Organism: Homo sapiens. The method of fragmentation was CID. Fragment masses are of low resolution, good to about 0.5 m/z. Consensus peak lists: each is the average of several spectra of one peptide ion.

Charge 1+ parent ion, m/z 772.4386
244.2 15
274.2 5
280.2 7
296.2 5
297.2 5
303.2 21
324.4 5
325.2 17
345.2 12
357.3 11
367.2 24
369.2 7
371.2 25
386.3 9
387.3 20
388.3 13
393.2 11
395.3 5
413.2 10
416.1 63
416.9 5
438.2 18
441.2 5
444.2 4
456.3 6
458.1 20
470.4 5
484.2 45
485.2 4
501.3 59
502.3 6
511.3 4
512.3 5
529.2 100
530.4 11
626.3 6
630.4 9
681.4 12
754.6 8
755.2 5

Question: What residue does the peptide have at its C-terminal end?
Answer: Lysine, i.e. K.

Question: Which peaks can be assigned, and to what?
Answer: y2 +PK 244.2, y3 +L 357.3, y5 +C(cam)L 630.4, b3 +AAC(cam) 303.2, b4 +L 416.1, b5 +L 529.2, b5-H2O 511.3, a5 501.3

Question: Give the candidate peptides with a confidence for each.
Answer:
  AAC(cam)LLPK | 0.99